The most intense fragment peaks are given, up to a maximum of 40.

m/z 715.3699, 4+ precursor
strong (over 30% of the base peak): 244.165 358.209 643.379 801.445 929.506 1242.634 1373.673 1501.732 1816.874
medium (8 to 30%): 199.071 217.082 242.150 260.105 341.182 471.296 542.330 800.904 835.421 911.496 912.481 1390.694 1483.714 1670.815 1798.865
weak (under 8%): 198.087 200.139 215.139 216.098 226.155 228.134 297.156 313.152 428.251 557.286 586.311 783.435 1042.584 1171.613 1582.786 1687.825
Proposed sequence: IAKDTGKVQDDAMQVSEIQSATALNPK
Confidence in the match: 0.99
Modified residues: none
Calculated monoisotopic mass: 2857.4491 Da
Error: +0.5 ppm
Bonds covered: 14 of 26
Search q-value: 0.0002
Protein's organism: Nitrososphaera viennensis
Labelled peaks: internal QS-18 (198.09) | internal DT-18 (199.07) | internal AK (200.14) | internal QS (216.10) | internal DT (217.08) | y(2)-18 (226.16) | internal VQ (228.13) | internal IQ (242.15) | y(2) (244.17) | internal MQ (260.11) | y(3)-17 (341.18) | y(3) (358.21) | b(4) (428.25) | y(4) (471.30) | y(5) (542.33) | y(6) (643.38) | y(8)-18 (783.44) | b(15)(2+) (800.90) | y(8) (801.45) | b(16)-18(2+) (835.42) | y(9)-18 (911.50) | y(9)-17 (912.48) | y(9) (929.51) | y(10) (1042.58) | b(12) (1242.63) | b(13) (1373.67) | b(14)-18 (1483.71) | b(14) (1501.73) | b(15)-18 (1582.79) | b(16)-17 (1670.82) | b(16) (1687.83) | b(17)-18 (1798.87) | b(17) (1816.87)

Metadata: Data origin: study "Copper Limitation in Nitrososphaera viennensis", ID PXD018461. This one is from Nitrososphaera viennensis EN76. Biomass filtered, bead-beating lysis, TRIzol protein extraction, methanol/acetone wash, in-solution Lys-C/trypsin digestion, desalting; 0.5 µg peptides on EASY-Spray C18, label-free DDA HCD on Q Exactive Plus. Sample conditions: strain: EN76; material: cells; treatment: copper limitation (TETA chelator); time: 13 days; extract: TRIzol protein extract. Proteolysis: trypsin. Instrument for these spectra: Q Exactive Plus. Fragments with a clear isotope pattern were recalculated as singly charged ions.